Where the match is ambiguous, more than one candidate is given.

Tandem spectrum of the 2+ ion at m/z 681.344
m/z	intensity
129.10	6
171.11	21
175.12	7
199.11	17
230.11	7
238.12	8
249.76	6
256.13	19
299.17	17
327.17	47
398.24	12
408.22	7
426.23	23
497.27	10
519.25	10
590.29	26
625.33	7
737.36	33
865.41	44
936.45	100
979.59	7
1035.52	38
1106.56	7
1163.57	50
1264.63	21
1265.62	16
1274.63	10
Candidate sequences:
1) PTGAVAQFAASGER	99%
Intensity explained: 92%; Backbone bonds with an ion: 10 of 13; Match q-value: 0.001; Source protein: Pyruvate:ferredoxin oxidoreductase (nifJ, A0A4P9C5U9); Measured neutral mass: 1360.673 Da; Specificity: one end was not made by the enzyme; Order not fixed by the main ion series: A10-E13
Marked peaks:
129.10	6	?
171.11	21	a2
175.12	7	y1
199.11	17	b2
230.11	7	TGA internal
238.12	8	b3-H2O
249.76	6	?
256.13	19	b3
299.17	17	a4
327.17	47	b4
398.24	12	a5
408.22	7	b5-H2O
426.23	23	b5
497.27	10	b6
519.25	10	y5
590.29	26	y6
625.33	7	b7
737.36	33	y7
865.41	44	y8
936.45	100	y9
979.59	7	?
1035.52	38	y10
1106.56	7	y11
1163.57	50	y12
1264.63	21	y13
1265.62	16	?
1274.63	10	?

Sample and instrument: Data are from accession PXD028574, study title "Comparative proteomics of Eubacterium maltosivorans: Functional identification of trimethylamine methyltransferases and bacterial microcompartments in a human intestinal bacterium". Source species: Eubacterium maltosivorans. Cell pellets were sonicated, reduced (DTT), denatured (urea), alkylated (acrylamide), cleaned up by PAC on speedbeads, trypsin-digested overnight; peptides analysed by nanoLC-MS/MS on an Orbitrap Exploris 480. Sample conditions: material: cells; medium: basal medium with 2.5 g/L peptone and 2.5 g/L yeast extract; treatment: choline; dose: 20 mM; time: late exponential phase. Proteins were digested with trypsin. The instrument in this experiment was Orbitrap Exploris 480; ions were fragmented by HCD.